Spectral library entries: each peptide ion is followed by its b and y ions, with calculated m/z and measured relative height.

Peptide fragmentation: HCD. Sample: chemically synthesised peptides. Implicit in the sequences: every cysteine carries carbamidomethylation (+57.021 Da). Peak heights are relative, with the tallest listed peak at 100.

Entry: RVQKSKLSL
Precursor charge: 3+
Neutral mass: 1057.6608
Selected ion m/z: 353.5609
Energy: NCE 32
M/Z,int,label
256.1768,100.0,b2
132.1019,69.0,y1
384.2354,69.0,b3
219.1339,37.0,y2
512.3303,33.0,b4
599.3624,30.0,b5
364.2323,26.0,b6^2
547.3450,26.0,y5
420.7743,23.0,b7^2
464.2903,17.0,b8^2
727.4573,14.0,b6
338.2236,12.0,y6^2
460.3130,9.0,y4
675.4399,8.0,y6
300.1848,7.0,b5^2
332.2180,6.0,y3

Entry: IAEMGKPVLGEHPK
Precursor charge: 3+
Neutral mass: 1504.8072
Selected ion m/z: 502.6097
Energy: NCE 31
M/Z,int,label
876.4938,100.0,y8
696.8688,93.0,y13^2
661.3503,53.0,y12^2
185.1284,33.0,b2
596.8290,29.0,y11^2
244.1656,27.0,y2
567.2885,20.0,y5
680.3726,17.0,y6
438.7505,13.0,y8^2
531.3087,11.0,y10^2
314.1711,8.0,b3
381.2245,6.0,y3
1061.6102,6.0,y10
502.7980,4.0,y9^2
779.4410,4.0,y7
147.1128,3.0,y1
502.2330,3.0,b5
826.4492,3.0,b8
510.2671,2.0,y4
1004.5887,2.0,y9
1192.6506,1.0,y11

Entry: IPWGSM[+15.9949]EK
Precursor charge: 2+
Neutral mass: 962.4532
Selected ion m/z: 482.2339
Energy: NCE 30
M/Z,int,label
425.6918,100.0,y7^2
753.3236,32.0,y6
567.2443,26.0,y5
850.3763,13.0,y7
211.1441,5.0,b2
147.1128,2.0,y1
510.2228,2.0,y4
377.1654,1.0,y6^2
423.1908,1.0,y3

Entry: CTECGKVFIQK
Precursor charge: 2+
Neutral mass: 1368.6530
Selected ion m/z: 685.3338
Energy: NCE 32
M/Z,int,label
275.1714,100.0,y2
262.0856,97.4,b2
979.5394,90.9,y8
819.5087,84.4,y7
535.3239,79.2,y4
147.1128,75.3,y1
1108.5819,75.3,y9
982.4121,66.2,b8
391.1282,59.7,b3
835.3437,59.7,b7
388.2554,52.0,y3
1095.4962,52.0,b9
634.3923,49.3,y5
605.3184,42.8,y10^2
736.2753,29.9,b6
551.1589,23.4,b4
554.7946,22.1,y9^2
1223.5547,22.1,b10
490.2733,18.2,y8^2
608.1803,18.2,b5
491.7097,15.6,b8^2
762.4872,13.0,y6
1209.6296,11.7,y10
418.1755,7.8,b7^2

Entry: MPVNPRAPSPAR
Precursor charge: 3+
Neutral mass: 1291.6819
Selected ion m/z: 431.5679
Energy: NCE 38
M/Z,int,label
581.3280,100.0,y11^2
532.8016,80.0,y10^2
483.2674,58.0,y9^2
175.1190,40.0,y1
426.2459,40.0,y8^2
527.2936,26.0,y5
598.3307,23.0,y6
343.2088,8.0,y3
430.2408,4.0,y4
328.1689,3.0,b3
377.7196,2.0,y7^2
475.7475,2.0,b9^2
229.1005,1.0,b2
264.1505,1.0,y5^2

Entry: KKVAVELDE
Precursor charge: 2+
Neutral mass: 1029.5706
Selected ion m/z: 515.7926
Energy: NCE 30
M/Z,int,label
263.0874,100.0,y2
148.0604,59.0,y1
442.2660,48.0,b8^2
768.4978,40.0,b7
526.3712,33.0,b5
655.4138,33.0,b6
883.5247,29.0,b8
356.2656,15.0,b3
376.1714,13.0,y3
257.1972,10.0,b2
427.3027,10.0,b4
384.7525,7.0,b7^2
505.2140,7.0,y4
328.2105,5.0,b6^2
902.4829,4.0,y8
675.3196,2.0,y6
604.2825,1.0,y5
774.3880,1.0,y7

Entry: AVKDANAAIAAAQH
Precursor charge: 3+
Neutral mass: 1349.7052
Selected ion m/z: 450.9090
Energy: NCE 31
M/Z,int,label
497.2467,100.0,y5
156.0768,64.0,y1
426.2096,55.0,y4
741.3890,48.0,b8
670.3519,46.0,b7
610.3307,43.0,y6
355.1725,30.0,y3
599.3148,25.0,b6
335.6796,21.0,b7^2
284.1353,14.0,y2
371.1981,11.0,b8^2
171.1128,8.0,b2
300.1610,8.0,b6^2
305.6690,6.0,y6^2
414.2347,6.0,b4
485.2718,6.0,b5
681.3679,6.0,y7
249.1270,3.0,y5^2
299.2078,3.0,b3
590.8071,3.0,y12^2
854.4730,3.0,b9
427.7402,2.0,b9^2

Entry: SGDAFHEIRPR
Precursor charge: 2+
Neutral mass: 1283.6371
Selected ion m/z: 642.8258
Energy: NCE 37
M/Z,int,label
513.2856,100.0,y8^2
260.0877,68.0,b3
272.1717,43.0,y2
404.2328,32.0,y6^2
331.1248,29.0,b4
541.3569,29.0,y4
175.1190,28.0,y1
807.4584,24.0,y6
670.3995,20.0,y5
477.7670,19.0,y7^2
744.2947,17.0,b7
615.2521,13.0,b6
145.0608,10.0,b2
954.5268,9.0,y7
428.2728,8.0,y3
1013.4799,7.0,b9
570.7991,6.0,y9^2
857.3788,6.0,b8
599.3098,5.0,y10^2
478.1932,4.0,b5
507.2436,3.0,b9^2

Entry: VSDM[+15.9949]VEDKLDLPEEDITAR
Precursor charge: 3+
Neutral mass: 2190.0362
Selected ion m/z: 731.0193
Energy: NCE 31
M/Z,int,label
930.4527,100.0,y8
465.7300,77.0,y8^2
704.3574,35.0,y6
833.4000,34.0,y7
460.2878,24.0,y4
1148.5140,23.0,b10
575.3148,17.0,y5
449.1701,14.0,b4
175.1190,12.0,y1
347.2037,12.0,y3
1158.5637,12.0,y10
574.7606,10.0,b10^2
1046.4912,10.0,y18^2
187.1077,9.0,b2
1043.5367,9.0,y9
302.1347,8.0,b3
1261.5980,8.0,b11
1271.6478,8.0,y11
871.9440,7.0,y15^2
700.3750,6.0,y12^2
548.2385,5.0,b5
1002.9752,5.0,y17^2
246.1561,4.0,y2
757.8885,4.0,y13^2
792.3080,4.0,b7
822.4098,4.0,y14^2
522.2720,3.0,y9^2
920.4030,3.0,b8
1033.4871,3.0,b9
677.2811,2.0,b6
679.8290,1.0,b12^2
1399.7427,1.0,y12

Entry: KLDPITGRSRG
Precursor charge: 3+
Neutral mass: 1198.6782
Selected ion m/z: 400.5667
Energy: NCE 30
M/Z,int,label
422.2434,100.0,y8^2
536.2989,28.0,y10^2
479.7569,19.0,y9^2
357.2133,2.0,b3
633.3427,1.0,y6

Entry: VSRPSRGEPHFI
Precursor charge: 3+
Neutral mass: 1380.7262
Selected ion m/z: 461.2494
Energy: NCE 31
M/Z,int,label
552.2889,100.0,b10^2
483.7594,25.0,b9^2
435.2330,22.0,b8^2
279.1703,12.0,y2
132.1019,4.0,y1
343.2088,3.0,b3
625.8231,3.0,b11^2
342.2010,2.0,b6^2
966.5115,2.0,b9
370.7117,1.0,b7^2
513.2820,1.0,y4

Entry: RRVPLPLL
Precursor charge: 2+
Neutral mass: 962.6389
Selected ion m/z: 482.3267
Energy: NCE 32
M/Z,int,label
360.2374,100.0,b6^2
416.7794,94.7,b7^2
311.7110,47.4,b5^2
622.4147,44.7,b5
132.1019,29.0,y1
245.1860,18.4,y2
412.2779,15.8,b3
313.2095,7.9,b2
552.3755,7.9,y5